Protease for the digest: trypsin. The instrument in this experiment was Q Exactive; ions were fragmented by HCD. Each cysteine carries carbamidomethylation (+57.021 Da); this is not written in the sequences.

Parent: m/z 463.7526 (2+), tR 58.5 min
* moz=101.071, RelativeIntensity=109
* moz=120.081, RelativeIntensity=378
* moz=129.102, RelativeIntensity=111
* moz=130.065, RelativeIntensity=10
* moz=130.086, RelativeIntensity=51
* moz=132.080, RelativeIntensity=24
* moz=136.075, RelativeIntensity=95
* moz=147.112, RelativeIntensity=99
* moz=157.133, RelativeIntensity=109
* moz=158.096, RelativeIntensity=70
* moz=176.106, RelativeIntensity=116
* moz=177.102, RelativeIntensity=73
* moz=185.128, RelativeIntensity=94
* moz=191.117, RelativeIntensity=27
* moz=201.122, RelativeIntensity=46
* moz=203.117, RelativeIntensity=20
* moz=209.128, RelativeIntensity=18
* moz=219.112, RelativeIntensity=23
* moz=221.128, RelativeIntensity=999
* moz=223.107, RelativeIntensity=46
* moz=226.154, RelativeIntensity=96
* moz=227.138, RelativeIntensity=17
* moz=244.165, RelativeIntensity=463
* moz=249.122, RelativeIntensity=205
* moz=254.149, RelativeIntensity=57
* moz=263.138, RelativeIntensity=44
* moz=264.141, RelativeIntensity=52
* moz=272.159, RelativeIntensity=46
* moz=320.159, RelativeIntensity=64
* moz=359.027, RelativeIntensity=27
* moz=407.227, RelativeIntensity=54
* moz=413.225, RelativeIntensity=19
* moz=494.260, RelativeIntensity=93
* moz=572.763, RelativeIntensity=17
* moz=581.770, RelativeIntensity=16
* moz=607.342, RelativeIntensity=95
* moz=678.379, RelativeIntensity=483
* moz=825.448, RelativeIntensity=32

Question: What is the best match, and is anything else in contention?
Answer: TFAISYPK (prob. 0.99)

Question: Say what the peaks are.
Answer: 221.128 = a2; 678.379 = y6; 244.165 = y2; 120.081 = imm. F; 249.122 = b2; 129.102 = y1-H2O; 157.133 = internal-AI-CO; 147.112 = y1; 226.154 = y2-H2O; 607.342 = y5; 136.075 = imm. Y; 185.128 = internal-AI; 494.260 = y4; 320.159 = b3; 254.149 = internal-AIS-H2O; 407.227 = y3; 130.086 = y1-NH3; 272.159 = internal-AIS; 201.122 = internal-IS; 825.448 = y7; 191.117 = internal-FA-CO; 219.112 = internal-FA; 413.225 = y7(2+); 227.138 = y2-NH3

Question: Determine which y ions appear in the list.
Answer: y1, y2, y3, y4, y5, y6 and y7.

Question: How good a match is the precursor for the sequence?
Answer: The deviation from the calculated m/z of 463.7527 is -0.3 ppm.

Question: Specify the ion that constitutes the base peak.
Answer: The peak at m/z 221.128 is the ion a2, which here means the first 2 residues (TF), charge 1+, minus CO.

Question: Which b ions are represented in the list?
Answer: b2 and b3.